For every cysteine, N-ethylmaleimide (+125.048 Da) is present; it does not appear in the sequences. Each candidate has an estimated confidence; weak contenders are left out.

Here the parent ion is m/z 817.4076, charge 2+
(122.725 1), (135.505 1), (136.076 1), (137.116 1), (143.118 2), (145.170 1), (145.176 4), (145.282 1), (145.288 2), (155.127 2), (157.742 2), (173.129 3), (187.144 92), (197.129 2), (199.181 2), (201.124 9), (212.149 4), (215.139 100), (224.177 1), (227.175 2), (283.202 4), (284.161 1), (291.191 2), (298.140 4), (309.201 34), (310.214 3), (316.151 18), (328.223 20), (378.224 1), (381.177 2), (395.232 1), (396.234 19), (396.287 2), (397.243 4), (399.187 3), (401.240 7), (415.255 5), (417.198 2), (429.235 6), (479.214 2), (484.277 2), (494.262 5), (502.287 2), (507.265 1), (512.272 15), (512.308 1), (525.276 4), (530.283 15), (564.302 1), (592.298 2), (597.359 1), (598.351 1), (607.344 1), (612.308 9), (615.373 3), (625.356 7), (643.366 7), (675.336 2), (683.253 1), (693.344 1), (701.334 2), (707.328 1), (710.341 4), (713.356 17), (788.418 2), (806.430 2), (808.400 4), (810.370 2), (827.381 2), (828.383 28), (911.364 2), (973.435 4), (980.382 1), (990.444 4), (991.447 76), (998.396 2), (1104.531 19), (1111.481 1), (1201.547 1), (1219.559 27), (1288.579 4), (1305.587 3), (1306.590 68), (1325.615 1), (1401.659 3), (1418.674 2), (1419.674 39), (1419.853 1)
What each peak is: 155.127 [y1], 212.149 [y2], 309.201 [y3], 396.234 [y4], 525.276 [y5], 612.308 [y6], 713.356 [y7], 828.383 [y8], 991.447 [y9], 1104.531 [y10], 1219.559 [y11], 1306.590 [y12], 1419.674 [y13], 710.341 [y13 2+], 215.139 [b2], 328.223 [b3], 415.255 [b4], 530.283 [b5], 643.366 [b6], 806.430 [b7], 1325.615 [b12], 137.116 [y1-H2O], 291.191 [y3-H2O], 378.224 [y4-H2O], 507.265 [y5-H2O], 810.370 [y8-H2O], 973.435 [y9-H2O], 1201.547 [y11-H2O], 1288.579 [y12-H2O], 1401.659 [y13-H2O], 701.334 [y13-H2O 2+], 197.129 [b2-H2O], 310.214 [b3-H2O], 397.243 [b4-H2O], 512.272 [b5-H2O], 625.356 [b6-H2O], 788.418 [b7-H2O], 187.144 [a2], 502.287 [a5], 615.373 [a6], 808.400 [precursor-H2O 2+], 173.129 [internal LS-CO], 199.181 [internal LL-CO], 201.124 [internal LS], 227.175 [internal LL], 298.140 [internal LSD-H2O], 316.151 [internal LSD], 429.235 [internal LLSD], 479.214 [internal SDIY], 136.076 [imm(Y)]
Possible identities: {"TLLSDIYDTSESPGK[+8.0142]": "confident"}
Modified residues: a heavy SILAC label on K15 | Share of listed intensity explained: 90% | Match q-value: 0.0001 | Precursor neutral mass: 1632.801 Da | Order not fixed by the main ion series: T1-L2

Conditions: Taxonomy: Drosophila melanogaster. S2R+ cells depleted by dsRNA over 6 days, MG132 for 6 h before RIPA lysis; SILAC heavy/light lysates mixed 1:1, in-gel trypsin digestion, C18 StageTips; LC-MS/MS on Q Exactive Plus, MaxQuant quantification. Sample conditions: strain: S2R+; material: cells; silac mix: Hakai knockdown (heavy) vs lacZ control knockdown (light), forward. The digesting enzyme was trypsin. Fragmentation was carried out by HCD, with Q Exactive Plus as the instrument.